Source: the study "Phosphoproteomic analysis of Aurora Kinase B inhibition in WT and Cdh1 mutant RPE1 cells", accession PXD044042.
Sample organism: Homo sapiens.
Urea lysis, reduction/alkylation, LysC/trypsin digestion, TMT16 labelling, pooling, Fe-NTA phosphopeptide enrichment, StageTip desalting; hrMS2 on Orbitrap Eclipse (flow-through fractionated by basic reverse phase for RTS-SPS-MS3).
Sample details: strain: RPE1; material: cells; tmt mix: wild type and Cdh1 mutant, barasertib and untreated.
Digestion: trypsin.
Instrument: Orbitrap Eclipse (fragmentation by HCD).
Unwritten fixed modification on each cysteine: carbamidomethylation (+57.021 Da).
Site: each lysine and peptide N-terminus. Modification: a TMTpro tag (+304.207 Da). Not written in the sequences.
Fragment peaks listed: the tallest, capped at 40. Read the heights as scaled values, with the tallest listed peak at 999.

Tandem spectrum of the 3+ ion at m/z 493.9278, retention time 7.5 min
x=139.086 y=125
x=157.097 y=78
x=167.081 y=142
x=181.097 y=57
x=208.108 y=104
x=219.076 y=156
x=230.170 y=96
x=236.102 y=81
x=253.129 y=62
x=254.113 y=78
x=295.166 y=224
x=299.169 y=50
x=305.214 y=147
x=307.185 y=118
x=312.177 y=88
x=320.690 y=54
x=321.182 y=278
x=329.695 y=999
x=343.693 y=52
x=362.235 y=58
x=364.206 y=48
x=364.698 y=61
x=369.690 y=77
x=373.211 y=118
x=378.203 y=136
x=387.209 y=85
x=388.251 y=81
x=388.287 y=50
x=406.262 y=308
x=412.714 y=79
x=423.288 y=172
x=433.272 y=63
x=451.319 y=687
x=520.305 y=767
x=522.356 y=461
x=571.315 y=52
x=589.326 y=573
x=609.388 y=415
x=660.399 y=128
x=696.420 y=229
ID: TNS[+79.9663]PSSAK [99%]
Modified residues: phosphorylation on S3
Calculated mass: 1478.7627 Da
Explained intensity: 47%
Backbone bonds with an ion: 6 of 7
Precursor neutral mass: 1478.762 Da
Residues whose order the peaks leave open: S3-P4
Assignments:
x=139.086 y=125 = ?
x=157.097 y=78 = ?
x=167.081 y=142 = ?
x=181.097 y=57 = ?
x=208.108 y=104 = ?
x=219.076 y=156 = ?
x=230.170 y=96 = ?
x=236.102 y=81 = ?
x=253.129 y=62 = ?
x=254.113 y=78 = ?
x=295.166 y=224 = ?
x=299.169 y=50 = ?
x=305.214 y=147 = tag ion
x=307.185 y=118 = ?
x=312.177 y=88 = ?
x=320.690 y=54 = ?
x=321.182 y=278 = ?
x=329.695 y=999 = ?
x=343.693 y=52 = ?
x=362.235 y=58 = ?
x=364.206 y=48 = ?
x=364.698 y=61 = ?
x=369.690 y=77 = ?
x=373.211 y=118 = ?
x=378.203 y=136 = ?
x=387.209 y=85 = ?
x=388.251 y=81 = ?
x=388.287 y=50 = ?
x=406.262 y=308 = b1+
x=412.714 y=79 = ?
x=423.288 y=172 = ?
x=433.272 y=63 = ?
x=451.319 y=687 = y1+
x=520.305 y=767 = b2+
x=522.356 y=461 = y2+
x=571.315 y=52 = ?
x=589.326 y=573 = b3-H3PO4+
x=609.388 y=415 = y3+
x=660.399 y=128 = ?
x=696.420 y=229 = y4+